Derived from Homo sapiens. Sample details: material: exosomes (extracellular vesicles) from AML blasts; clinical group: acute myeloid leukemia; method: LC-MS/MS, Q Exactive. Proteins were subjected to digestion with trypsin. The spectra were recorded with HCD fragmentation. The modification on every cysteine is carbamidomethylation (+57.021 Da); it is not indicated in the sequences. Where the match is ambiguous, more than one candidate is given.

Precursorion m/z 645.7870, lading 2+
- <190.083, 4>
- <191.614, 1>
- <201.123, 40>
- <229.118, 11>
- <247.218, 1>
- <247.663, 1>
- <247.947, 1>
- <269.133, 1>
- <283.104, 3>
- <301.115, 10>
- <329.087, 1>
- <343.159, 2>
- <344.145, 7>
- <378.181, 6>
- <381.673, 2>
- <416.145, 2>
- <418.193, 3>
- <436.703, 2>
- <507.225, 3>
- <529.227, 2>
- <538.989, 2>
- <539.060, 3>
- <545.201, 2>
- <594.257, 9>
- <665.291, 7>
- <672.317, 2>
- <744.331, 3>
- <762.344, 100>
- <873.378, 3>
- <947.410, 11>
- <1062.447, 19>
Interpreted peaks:
  378.181 y3
  507.225 y4
  594.257 y5
  665.291 y6
  762.344 y7
  381.673 y7^2+
  947.410 y9
  1062.447 y10
  229.118 b2
  344.145 b3
  529.227 b5
  744.331 y7-H2O
  873.378 y8-NH3
  436.703 y8-H2O^2+
  201.123 a2
  301.115 int. N[Deamidated]GQ
  545.201 int. PASEC
Best candidate: DIN[Deamidated]GQPASECAK
Reliability: 0.99
Modified residues: deamidation on N3; Formula: C51H83N15O22S; Intensity explained: 89%; Protein match: A disintegrin and metalloproteinase with thrombospondin motifs 1 (ADAMTS1, Q9UHI8); Protein positions: 883-894; Organism: Homo sapiens; Neutral mass: 1289.559 Da